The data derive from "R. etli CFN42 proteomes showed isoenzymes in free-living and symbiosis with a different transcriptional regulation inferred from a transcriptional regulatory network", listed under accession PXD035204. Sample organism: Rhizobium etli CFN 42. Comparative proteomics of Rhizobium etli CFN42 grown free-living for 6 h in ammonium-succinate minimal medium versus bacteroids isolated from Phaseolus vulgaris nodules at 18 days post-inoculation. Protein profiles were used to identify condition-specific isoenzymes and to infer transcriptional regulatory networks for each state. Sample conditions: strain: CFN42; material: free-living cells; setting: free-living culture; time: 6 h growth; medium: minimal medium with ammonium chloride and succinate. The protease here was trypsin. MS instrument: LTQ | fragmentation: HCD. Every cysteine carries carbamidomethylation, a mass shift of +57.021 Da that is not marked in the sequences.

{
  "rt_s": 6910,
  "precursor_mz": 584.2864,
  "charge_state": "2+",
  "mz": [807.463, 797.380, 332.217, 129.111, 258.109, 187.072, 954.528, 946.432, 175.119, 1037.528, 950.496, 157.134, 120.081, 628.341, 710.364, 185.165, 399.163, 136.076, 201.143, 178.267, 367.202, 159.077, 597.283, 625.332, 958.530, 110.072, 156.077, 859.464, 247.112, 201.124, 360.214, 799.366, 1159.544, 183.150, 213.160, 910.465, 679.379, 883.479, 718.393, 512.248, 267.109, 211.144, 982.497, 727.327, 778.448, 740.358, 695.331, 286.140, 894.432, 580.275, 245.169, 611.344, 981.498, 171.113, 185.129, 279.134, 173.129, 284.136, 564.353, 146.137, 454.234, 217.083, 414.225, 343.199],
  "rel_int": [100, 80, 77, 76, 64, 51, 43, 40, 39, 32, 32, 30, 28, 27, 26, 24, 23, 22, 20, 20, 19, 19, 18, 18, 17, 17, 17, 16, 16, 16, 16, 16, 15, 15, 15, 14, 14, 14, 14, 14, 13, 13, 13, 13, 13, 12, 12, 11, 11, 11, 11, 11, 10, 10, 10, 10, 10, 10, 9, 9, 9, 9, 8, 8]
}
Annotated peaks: 156.08 (y_1 +H), 284.14 (y_2 +Q), 399.16 (y_3 +D), 512.25 (y_4 +L), 625.33 (y_5 +L), 740.36 (y_6 +D), 797.38 (y_7 +G), 910.47 (y_8 +I), 981.50 (y_9 +A), 187.07 (b_2 +GE), 258.11 (b_3 +A), 267.11 (y_2-NH3), 159.08 (a_2), 286.14 (internal IGD), 110.07 (imm(H)), 982.50 (y_9 isotope)
Candidate sequences:
1. GEAIGDLLDQH - 0.99
Calculated monoisotopic mass: 1166.5568 Da
Precursor error: +1.3 ppm
Matched intensity: 27%
Cleavages seen: 9 of 10
Protein: Type IV secretion system protein (virB11a, Q2K2E2)
Protein positions: 334-344
Taxon: Rhizobium etli
Order not fixed by the main ion series: G1-E2